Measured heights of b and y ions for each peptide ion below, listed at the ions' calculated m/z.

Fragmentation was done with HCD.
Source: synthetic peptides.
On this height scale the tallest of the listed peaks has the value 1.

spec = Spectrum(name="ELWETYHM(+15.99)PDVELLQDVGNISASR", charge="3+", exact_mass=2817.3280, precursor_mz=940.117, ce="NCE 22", peak_list=[(704.369, 1.00, "y7"), (830.372, 0.98, "b13++"), (1046.522, 0.85, "y10"), (918.464, 0.71, "y9"), (773.830, 0.69, "b12++"), (1008.456, 0.56, "b16++"), (886.914, 0.53, "b14++"), (420.220, 0.47, "y4"), (1200.065, 0.36, "b20++"), (1057.991, 0.35, "b17++"), (803.437, 0.31, "y8"), (950.943, 0.31, "b15++"), (1159.607, 0.24, "y11"), (647.347, 0.22, "y6"), (333.188, 0.20, "y3"), (523.765, 0.18, "y10++"), (580.307, 0.18, "y11++"), (709.308, 0.18, "b11++"), (1546.652, 0.16, "b12"), (1659.736, 0.15, "b13"), (262.151, 0.13, "y2"), (1143.523, 0.13, "b19++"), (1772.820, 0.13, "b14"), (1086.501, 0.11, "b18++"), (1417.609, 0.11, "b11"), (533.304, 0.09, "y5"), (1106.461, 0.09, "b8"), (1243.581, 0.09, "b21++"), (636.849, 0.07, "y12++"), (1272.691, 0.07, "y12"), (1288.608, 0.07, "y22++"), (175.119, 0.04, "y1"), (822.367, 0.04, "b6"), (998.991, 0.04, "y18++"), (1080.523, 0.04, "y19++"), (243.134, 0.02, "b2"), (429.213, 0.02, "b3"), (659.774, 0.02, "b10++"), (701.370, 0.02, "y13++"), (856.944, 0.02, "y16++")])

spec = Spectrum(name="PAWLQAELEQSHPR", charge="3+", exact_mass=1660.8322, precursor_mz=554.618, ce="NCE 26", peak_list=[(747.378, 1.00, "y12++"), (272.172, 0.41, "y2"), (654.339, 0.41, "y11++"), (782.897, 0.41, "y13++"), (169.097, 0.38, "b2"), (597.797, 0.34, "y10++"), (624.321, 0.31, "y5"), (796.399, 0.31, "b7"), (355.176, 0.28, "b3"), (496.263, 0.28, "y4"), (866.448, 0.28, "y7"), (753.364, 0.24, "y6"), (433.728, 0.21, "y7++"), (468.261, 0.17, "b4"), (533.767, 0.17, "y9++"), (667.356, 0.14, "b6"), (995.490, 0.14, "y8"), (1066.528, 0.14, "y9"), (175.119, 0.07, "y1"), (377.186, 0.07, "y6++"), (409.231, 0.07, "y3"), (596.319, 0.07, "b5"), (909.483, 0.07, "b8"), (1038.526, 0.07, "b9"), (312.664, 0.03, "y5++")])

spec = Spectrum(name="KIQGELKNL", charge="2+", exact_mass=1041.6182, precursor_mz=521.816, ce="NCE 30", peak_list=[(797.488, 1.00, "b7"), (456.269, 0.64, "b8++"), (246.145, 0.62, "y2"), (669.393, 0.62, "b6"), (556.309, 0.34, "b5"), (801.446, 0.33, "y7"), (242.186, 0.27, "b2"), (673.388, 0.27, "y6"), (914.531, 0.25, "y8"), (374.240, 0.22, "y3"), (370.245, 0.18, "b3"), (487.324, 0.15, "y4"), (399.248, 0.10, "b7++"), (132.102, 0.07, "y1"), (401.227, 0.03, "y7++"), (427.266, 0.03, "b4"), (616.366, 0.03, "y5"), (911.531, 0.03, "b8"), (457.769, 0.01, "y8++")])

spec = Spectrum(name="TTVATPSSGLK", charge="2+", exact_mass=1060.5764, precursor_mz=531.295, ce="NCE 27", peak_list=[(760.420, 1.00, "y8"), (859.488, 0.76, "y9"), (588.335, 0.61, "y6"), (203.103, 0.50, "b2"), (689.383, 0.50, "y7"), (302.171, 0.12, "b3"), (373.208, 0.10, "b4"), (491.282, 0.06, "y5"), (430.248, 0.05, "y9++"), (345.195, 0.04, "y7++"), (474.256, 0.03, "b5"), (317.218, 0.02, "y3"), (404.250, 0.02, "y4"), (480.772, 0.02, "y10++"), (960.536, 0.02, "y10"), (294.671, 0.01, "y6++")])

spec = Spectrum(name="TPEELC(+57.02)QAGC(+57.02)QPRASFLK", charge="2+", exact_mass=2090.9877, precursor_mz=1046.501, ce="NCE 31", peak_list=[(1163.599, 1.00, "y10"), (1234.636, 0.90, "y11"), (457.193, 0.77, "b4"), (818.488, 0.77, "y7"), (1522.725, 0.77, "y13"), (1362.695, 0.50, "y12"), (995.977, 0.43, "y17++"), (570.277, 0.37, "b5"), (328.150, 0.33, "b3"), (199.108, 0.30, "b2"), (1635.809, 0.30, "y14"), (1106.578, 0.23, "y9"), (882.930, 0.20, "y15++"), (946.547, 0.20, "y8"), (147.113, 0.17, "y1"), (260.197, 0.17, "y2"), (730.308, 0.13, "b6"), (761.866, 0.13, "y13++"), (858.366, 0.13, "b7"), (494.297, 0.10, "y4"), (929.403, 0.10, "b8"), (973.448, 0.10, "b17++"), (1893.895, 0.10, "y16"), (407.265, 0.07, "y3"), (565.334, 0.07, "y5"), (843.372, 0.07, "b15++"), (916.906, 0.07, "b16++"), (1274.514, 0.07, "b11"), (1764.852, 0.07, "y15"), (721.436, 0.03, "y6")])

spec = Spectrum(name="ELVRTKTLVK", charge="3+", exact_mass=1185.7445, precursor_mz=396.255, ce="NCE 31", peak_list=[(147.113, 1.00, "y1"), (472.816, 0.85, "y8++"), (246.181, 0.53, "y2"), (460.313, 0.51, "y4"), (423.282, 0.39, "y7++"), (529.358, 0.28, "y9++"), (359.265, 0.24, "y3"), (520.827, 0.15, "b9++"), (243.134, 0.06, "b2"), (230.660, 0.05, "y4++"), (727.446, 0.05, "b6"), (364.227, 0.03, "b6++"), (471.293, 0.03, "b8++"), (588.408, 0.03, "y5"), (689.456, 0.03, "y6"), (345.231, 0.02, "y6++"), (180.136, 0.01, "y3++")])

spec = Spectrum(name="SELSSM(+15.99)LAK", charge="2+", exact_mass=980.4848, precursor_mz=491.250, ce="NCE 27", peak_list=[(217.082, 1.00, "b2"), (765.417, 0.86, "y7"), (652.333, 0.70, "y6"), (565.301, 0.17, "y5"), (383.212, 0.12, "y7++"), (330.166, 0.09, "b3"), (147.113, 0.05, "y1"), (218.150, 0.05, "y2"), (326.670, 0.02, "y6++"), (331.234, 0.02, "y3"), (417.198, 0.02, "b4"), (478.269, 0.02, "y4"), (894.460, 0.01, "y8")])

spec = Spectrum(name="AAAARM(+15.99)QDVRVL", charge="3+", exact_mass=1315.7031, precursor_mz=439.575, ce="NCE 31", peak_list=[(587.822, 1.00, "y10++"), (486.340, 0.73, "y4"), (143.081, 0.42, "b2"), (623.340, 0.37, "y11++"), (552.303, 0.30, "y9++"), (516.785, 0.07, "y8++"), (601.367, 0.06, "y5"), (214.119, 0.05, "b3"), (387.271, 0.04, "y3"), (231.170, 0.02, "y2"), (729.425, 0.02, "y6"), (132.102, 0.01, "y1"), (876.461, 0.01, "y7")])

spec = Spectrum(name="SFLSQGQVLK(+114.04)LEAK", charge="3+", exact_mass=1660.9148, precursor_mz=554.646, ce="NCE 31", peak_list=[(235.108, 1.00, "b2"), (714.414, 0.97, "y12++"), (815.499, 0.86, "y6"), (657.872, 0.74, "y11++"), (702.414, 0.65, "y5"), (1099.647, 0.55, "y9"), (147.113, 0.54, "y1"), (914.567, 0.45, "y7"), (218.150, 0.41, "y2"), (460.277, 0.40, "y4"), (658.372, 0.36, "b11++"), (348.192, 0.20, "b3"), (614.356, 0.19, "y10++"), (347.193, 0.18, "y3"), (408.253, 0.17, "y6++"), (550.327, 0.14, "y9++"), (847.431, 0.11, "b8"), (748.362, 0.10, "b7")])